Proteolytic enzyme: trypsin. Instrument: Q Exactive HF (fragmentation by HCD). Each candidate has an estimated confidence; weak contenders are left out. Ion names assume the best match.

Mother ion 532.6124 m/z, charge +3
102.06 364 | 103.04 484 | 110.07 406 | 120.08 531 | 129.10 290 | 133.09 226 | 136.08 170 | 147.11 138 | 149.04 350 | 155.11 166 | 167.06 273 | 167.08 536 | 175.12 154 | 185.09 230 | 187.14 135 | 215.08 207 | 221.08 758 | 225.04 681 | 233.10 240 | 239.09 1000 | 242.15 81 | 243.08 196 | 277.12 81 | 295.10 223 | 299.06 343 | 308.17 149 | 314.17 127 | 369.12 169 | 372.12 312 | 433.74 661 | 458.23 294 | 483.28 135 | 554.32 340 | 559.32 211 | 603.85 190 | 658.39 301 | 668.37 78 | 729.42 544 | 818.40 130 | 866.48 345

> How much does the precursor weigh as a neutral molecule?
1594.815 Da [(m/z − 1.00728) × 3].

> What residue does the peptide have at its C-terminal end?
R = arginine.

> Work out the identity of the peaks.
433.74 (y8 2+); 729.42 (y7); 110.07 (immonium H); 102.06 (a1); 866.48 (y8); 554.32 (y11 2+); 372.12 (b3-H2O); 658.39 (y6); 233.10 (a2); 559.32 (y5); 243.08 (b2-H2O); 603.85 (y12 2+); 175.12 (y1); 308.17 (internal AVH); 483.28 (y9 2+); 314.17 (internal AEL); 242.15 (internal VAA); 668.37 (y13 2+)

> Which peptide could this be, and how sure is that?
1) EMEVAAVHAVAELAR	high, 99%